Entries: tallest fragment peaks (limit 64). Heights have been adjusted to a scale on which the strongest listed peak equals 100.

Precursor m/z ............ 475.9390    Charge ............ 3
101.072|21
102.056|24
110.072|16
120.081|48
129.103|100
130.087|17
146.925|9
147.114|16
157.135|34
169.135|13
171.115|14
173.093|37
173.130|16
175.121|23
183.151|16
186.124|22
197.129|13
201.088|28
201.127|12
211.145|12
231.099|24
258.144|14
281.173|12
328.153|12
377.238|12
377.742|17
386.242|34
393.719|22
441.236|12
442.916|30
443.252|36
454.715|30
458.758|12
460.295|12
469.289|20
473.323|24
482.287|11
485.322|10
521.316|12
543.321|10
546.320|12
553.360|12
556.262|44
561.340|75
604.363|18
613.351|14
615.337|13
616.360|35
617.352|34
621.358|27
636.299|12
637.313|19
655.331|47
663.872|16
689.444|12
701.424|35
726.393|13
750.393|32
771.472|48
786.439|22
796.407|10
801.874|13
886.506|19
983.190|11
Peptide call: VPTEIDPLTGKQK (prob. 99%)
PTMs: none | Chemical formula: C63H108N16O21 | Precursor mass error: +5.4 ppm | Bond coverage: 7 of 12 | Protein: Integrase (DEACI_0319, A0A8S0WQ76) | Protein positions: 27-39 | Species: Acididesulfobacillus acetoxydans | Measured neutral mass: 1424.795 Da | Residues whose order the peaks leave open: T3-I5, P7-L8, G10-Q12
Annotated peaks: imm(Q) (101.072) | imm(E) (102.056) | y1-H2O (129.103) | y1-NH3 (130.087) | y1 (147.114) | a2 (169.135) | b2 (197.129) | y2-NH3 (258.144) | y5++ (281.173) | internal PTE (328.153) | y7-H2O++ (377.238) | y7++ (386.242) | internal PTEI (441.236) | y12+++ (442.916) | y12+++ iso1 (443.252) | y4 (460.295) | y5-H2O (543.321) | internal PTEID (556.262) | y5 (561.340) | y11++ (615.337) | b6-H2O (637.313) | b6 (655.331) | y12++ (663.872) | y7 (771.472) | y8 (886.506)

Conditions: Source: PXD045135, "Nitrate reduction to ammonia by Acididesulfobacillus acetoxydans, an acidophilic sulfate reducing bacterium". The sample material stems from Acididesulfobacillus acetoxydans. Digestion: trypsin. Fragmentation by HCD; spectra measured on Orbitrap Exploris 480.